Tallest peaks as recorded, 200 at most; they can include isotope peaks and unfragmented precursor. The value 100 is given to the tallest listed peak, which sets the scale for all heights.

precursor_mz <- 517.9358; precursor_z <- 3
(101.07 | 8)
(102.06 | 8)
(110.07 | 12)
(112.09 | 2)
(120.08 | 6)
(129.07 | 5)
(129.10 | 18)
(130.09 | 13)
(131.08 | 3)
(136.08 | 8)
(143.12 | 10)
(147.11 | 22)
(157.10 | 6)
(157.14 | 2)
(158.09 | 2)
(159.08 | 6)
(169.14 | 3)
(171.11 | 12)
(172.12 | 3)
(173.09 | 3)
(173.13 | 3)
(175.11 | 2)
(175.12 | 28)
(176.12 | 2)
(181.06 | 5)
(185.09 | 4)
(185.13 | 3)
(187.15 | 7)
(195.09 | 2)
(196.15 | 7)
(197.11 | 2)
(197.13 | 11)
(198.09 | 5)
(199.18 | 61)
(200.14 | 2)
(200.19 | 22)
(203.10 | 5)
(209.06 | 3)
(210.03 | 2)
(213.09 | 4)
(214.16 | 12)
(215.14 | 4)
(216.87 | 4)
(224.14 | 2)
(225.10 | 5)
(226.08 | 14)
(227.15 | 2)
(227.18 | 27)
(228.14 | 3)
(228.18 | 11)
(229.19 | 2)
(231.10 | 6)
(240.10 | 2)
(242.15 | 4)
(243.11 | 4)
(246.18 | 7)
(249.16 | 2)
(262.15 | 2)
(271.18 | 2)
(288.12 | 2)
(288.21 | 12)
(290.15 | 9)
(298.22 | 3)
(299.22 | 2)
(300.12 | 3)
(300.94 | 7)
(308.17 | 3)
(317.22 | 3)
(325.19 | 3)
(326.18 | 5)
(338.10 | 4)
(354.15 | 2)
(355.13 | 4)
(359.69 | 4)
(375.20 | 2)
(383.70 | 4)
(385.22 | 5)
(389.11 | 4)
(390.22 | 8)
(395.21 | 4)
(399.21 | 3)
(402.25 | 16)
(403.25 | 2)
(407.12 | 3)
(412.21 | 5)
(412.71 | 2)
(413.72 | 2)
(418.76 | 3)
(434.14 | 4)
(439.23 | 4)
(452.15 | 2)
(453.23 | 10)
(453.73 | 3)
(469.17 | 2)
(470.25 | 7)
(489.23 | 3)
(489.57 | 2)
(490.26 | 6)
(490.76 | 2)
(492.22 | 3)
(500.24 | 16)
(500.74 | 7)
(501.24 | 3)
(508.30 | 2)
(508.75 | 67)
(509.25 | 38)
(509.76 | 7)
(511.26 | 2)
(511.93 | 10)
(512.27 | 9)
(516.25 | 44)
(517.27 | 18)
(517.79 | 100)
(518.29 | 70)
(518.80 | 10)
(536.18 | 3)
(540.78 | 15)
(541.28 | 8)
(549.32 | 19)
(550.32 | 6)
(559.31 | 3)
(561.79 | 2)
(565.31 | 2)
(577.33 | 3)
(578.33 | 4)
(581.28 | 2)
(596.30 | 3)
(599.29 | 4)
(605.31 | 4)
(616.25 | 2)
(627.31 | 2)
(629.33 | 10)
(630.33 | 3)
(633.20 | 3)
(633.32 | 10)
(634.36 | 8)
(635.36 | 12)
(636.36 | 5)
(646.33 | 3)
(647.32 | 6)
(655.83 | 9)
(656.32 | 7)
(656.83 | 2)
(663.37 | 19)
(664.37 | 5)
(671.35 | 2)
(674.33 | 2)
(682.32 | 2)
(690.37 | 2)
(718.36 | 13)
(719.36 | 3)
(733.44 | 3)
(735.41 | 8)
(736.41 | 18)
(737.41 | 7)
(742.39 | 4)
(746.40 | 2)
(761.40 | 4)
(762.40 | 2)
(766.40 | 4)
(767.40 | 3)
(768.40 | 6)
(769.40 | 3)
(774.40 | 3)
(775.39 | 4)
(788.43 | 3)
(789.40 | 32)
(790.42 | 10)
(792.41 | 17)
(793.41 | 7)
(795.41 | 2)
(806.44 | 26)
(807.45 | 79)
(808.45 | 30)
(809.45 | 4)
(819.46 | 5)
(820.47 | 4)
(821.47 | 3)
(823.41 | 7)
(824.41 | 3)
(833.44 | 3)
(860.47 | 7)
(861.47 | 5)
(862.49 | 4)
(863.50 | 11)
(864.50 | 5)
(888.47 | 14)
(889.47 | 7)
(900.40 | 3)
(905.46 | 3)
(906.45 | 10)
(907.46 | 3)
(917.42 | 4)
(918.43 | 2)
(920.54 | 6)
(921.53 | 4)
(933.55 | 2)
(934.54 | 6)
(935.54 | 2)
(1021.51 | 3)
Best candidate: QITETGVGHIPEDR
Certainty: 0.99
Mods: none
Precursor error: +10.7 ppm
Explained intensity: 18%
Backbone bonds with an ion: 10 of 13
Measured neutral mass: 1550.786 Da
Marked peaks: y_1 = 175.12; y_2 = 290.15; y_4 = 516.25; y_5 = 629.33; y_6 = 766.40; y_6++ = 383.70; y_7 = 823.41; y_7++ = 412.21; y_9++ = 490.26; y_10++ = 540.78; y_11++ = 605.31; y_12++ = 655.83; b_2 = 242.15; y_1-NH3 = 158.09; y_11-H2O++ = 596.30; y_12-NH3++ = 647.32; b_2-H2O = 224.14; b_3-H2O = 325.19; b_3-NH3 = 326.18; b_8-H2O = 768.40; b_9-H2O = 905.46; b_9-NH3 = 906.45; b_9-H2O++ = 453.23; a_1 = 101.07; a_2 = 214.16; precursor-H2O+++ = 511.93; internal ETG = 288.12; imm. E = 102.06; imm. H = 110.07; imm. R-NH3 = 112.09; y_1 iso1 = 176.12; b_9-H2O++ iso1 = 453.73; y_9++ iso1 = 490.76; precursor-H2O+++ iso1 = 512.27; y_10++ iso1 = 541.28; y_5 iso1 = 630.33; y_6 iso1 = 767.40; b_8-H2O iso1 = 769.40; y_7 iso1 = 824.41; b_9-NH3 iso1 = 907.46
Further peaks fit a co-eluting peptide: IIATGTTSIR (2+), giving b_2 = 227.18; y_2 = 288.21; b_3 = 298.22; y_5 = 577.33; y_6 = 634.36; y_7 = 735.41; y_8 = 806.44

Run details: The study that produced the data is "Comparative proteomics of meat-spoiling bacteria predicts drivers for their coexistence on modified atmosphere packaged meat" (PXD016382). Proteolysis: trypsin. Mass spectrometer Q Exactive HF-X, fragmentation HCD.